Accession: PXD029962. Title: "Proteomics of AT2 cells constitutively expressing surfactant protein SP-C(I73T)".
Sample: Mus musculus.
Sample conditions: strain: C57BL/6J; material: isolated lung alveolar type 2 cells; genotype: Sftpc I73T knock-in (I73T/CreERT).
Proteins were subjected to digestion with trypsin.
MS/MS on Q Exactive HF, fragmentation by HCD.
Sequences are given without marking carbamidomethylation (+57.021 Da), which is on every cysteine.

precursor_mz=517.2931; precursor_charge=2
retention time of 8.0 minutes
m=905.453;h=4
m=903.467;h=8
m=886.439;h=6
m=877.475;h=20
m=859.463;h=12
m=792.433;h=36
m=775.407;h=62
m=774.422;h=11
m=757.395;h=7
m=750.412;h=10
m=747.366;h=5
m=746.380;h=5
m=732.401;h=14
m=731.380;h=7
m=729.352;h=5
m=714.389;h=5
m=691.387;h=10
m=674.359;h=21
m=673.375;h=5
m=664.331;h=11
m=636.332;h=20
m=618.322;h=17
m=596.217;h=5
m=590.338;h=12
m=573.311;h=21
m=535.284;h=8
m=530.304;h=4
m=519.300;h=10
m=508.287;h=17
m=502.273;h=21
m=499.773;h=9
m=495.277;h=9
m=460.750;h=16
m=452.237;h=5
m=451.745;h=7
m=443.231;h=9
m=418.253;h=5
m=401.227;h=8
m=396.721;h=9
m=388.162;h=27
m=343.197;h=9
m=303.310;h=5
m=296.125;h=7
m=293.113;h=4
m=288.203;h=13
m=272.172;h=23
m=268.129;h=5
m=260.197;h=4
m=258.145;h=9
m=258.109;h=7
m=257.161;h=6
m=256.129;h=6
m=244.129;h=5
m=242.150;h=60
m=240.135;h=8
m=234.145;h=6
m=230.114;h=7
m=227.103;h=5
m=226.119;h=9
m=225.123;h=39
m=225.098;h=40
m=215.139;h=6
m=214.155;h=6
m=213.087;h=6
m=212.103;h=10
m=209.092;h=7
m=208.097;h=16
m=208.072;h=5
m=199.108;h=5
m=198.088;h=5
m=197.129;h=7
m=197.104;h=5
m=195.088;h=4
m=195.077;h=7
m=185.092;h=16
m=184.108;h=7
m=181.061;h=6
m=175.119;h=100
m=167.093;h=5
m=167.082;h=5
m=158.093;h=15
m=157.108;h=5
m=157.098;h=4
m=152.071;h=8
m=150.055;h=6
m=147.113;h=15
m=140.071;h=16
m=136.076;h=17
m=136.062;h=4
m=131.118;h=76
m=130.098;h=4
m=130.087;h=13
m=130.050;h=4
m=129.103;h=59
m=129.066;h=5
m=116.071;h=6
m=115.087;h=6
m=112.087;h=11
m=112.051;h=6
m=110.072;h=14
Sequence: LQTTATSRR - firm
Modifications: none
Formula: C41H76N16O15
Calculated mass: 1032.5676 Da
Mass error: +3.9 ppm
Explained intensity: 43%
Bond coverage: 7 of 8
Species: Mus musculus
Neutral mass: 1032.572 Da
Identified fragments: 175.119 (y1), 775.407 (y7-17), 242.150 (b2), 225.123 (b2-17), 792.433 (y7), 502.273 (y4-17), 674.359 (y6-17), 573.311 (y5-17), 508.287 (prec-18^2), 460.750 (y8^2), 158.093 (y1-17), 859.463 (b8), 590.338 (y5), 112.087 (Imm-R-17), 774.422 (y7-18), 519.300 (y4), 212.103 (int QT-18), 691.387 (y6), 396.721 (y7^2), 343.197 (b3), 903.467 (y8-17), 401.227 (y3-17), 451.745 (y8-18^2), 230.114 (int QT), 214.155 (a2), 157.108 (y1-18), 452.237 (y8-17^2), 418.253 (y3), 673.375 (y6-18)